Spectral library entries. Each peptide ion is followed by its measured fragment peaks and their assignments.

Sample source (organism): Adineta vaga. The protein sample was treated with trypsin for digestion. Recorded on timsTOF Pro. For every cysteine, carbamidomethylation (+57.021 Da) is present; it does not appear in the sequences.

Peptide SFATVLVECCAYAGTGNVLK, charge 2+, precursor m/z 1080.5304
{601.334, 10000} b6-H2O,
{488.250, 8544} b5-H2O,
{922.500, 5221} y9,
{688.402, 5126} y7,
{1083.043, 4992},
{759.437, 4857} y8,
{700.404, 4160} b7-H2O,
{718.416, 4020} b7,
{1442.634, 3987} y13,
{847.463, 3939} b8,
{619.341, 3872} b6,
{389.182, 3155} b4-H2O,
{506.259, 2486} b5,
{993.538, 2332} y10,
{631.378, 2305} y6,
{1071.524, 2279} precursor-H2O++,
{470.235, 2118},
{1082.472, 1870},
{719.409, 1816},
{306.148, 1810} b3,
{1082.589, 1748},
{583.322, 1601},
{407.191, 1555} b4,
{1073.539, 1501},
{1007.504, 1454} b9,
{1314.597, 1427} y12 isotope,
{928.957, 1374},
{530.326, 1367} y5,
{968.998, 1333},
{1313.591, 1333} y12,
{698.350, 1300},
{974.475, 1273},
{854.320, 1253},
{1060.456, 1132},
{460.249, 1106},
{408.190, 1099},
{716.268, 1099},
{906.483, 1093},
{585.293, 1079},
{1082.565, 1072}
Chance of being right: 0.99

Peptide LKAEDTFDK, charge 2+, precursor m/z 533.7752
{825.361, 10000} y7,
{614.326, 4099},
{477.236, 3296} y8++,
{754.327, 1884} y6,
{510.261, 1854} y4,
{953.463, 1772} y8,
{625.284, 1650} y5,
{807.354, 1257} y7-H2O,
{679.259, 832},
{416.215, 698},
{490.251, 590},
{573.248, 577},
{409.207, 566} y3,
{580.279, 542},
{417.165, 522} internal AEDT,
{262.142, 515} y2,
{536.241, 514},
{658.347, 455} b6,
{742.422, 448},
{608.275, 403},
{242.186, 394} b2,
{440.211, 394},
{372.169, 367},
{694.369, 358},
{468.722, 356} y8-NH3++,
{429.689, 344},
{790.351, 321},
{789.345, 313},
{475.184, 312},
{627.303, 312},
{468.231, 309} y8-H2O++,
{826.334, 309},
{669.839, 303},
{692.335, 293},
{811.403, 290},
{795.313, 284},
{346.128, 272} internal EDT,
{291.152, 270},
{693.357, 270},
{396.678, 261}
Chance of being right: 0.99

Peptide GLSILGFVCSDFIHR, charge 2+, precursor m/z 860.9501
{1237.578, 10000} y10,
{934.417, 9019} y7,
{1033.487, 7568} y8,
{353.221, 6514} b4-H2O,
{774.389, 4634} y6,
{675.836, 4521} y11++,
{1180.557, 4319} y9,
{371.232, 3918} b4,
{572.331, 3899} y4,
{557.312, 3391},
{1350.660, 3115} y11,
{240.135, 3074} b3-H2O,
{456.318, 2954} a5,
{776.392, 2390},
{258.145, 2374} b3,
{484.311, 2305} b5,
{325.225, 2146},
{670.391, 2085} b7-H2O,
{688.405, 1973} b7,
{619.295, 1848} y10++,
{687.354, 1628} y5,
{787.472, 1608} b8,
{343.235, 1454} a4,
{312.181, 1440} y2,
{425.269, 1346} y3,
{410.242, 1331},
{438.302, 1234},
{732.379, 1229} y12++,
{523.324, 1207} b6-H2O,
{656.379, 1186},
{485.322, 1135},
{318.181, 953} internal LGF,
{770.464, 909},
{660.411, 878} a7,
{643.386, 826},
{500.287, 746},
{575.321, 727},
{513.336, 709},
{590.785, 703} y9++,
{421.282, 676}
Chance of being right: 0.99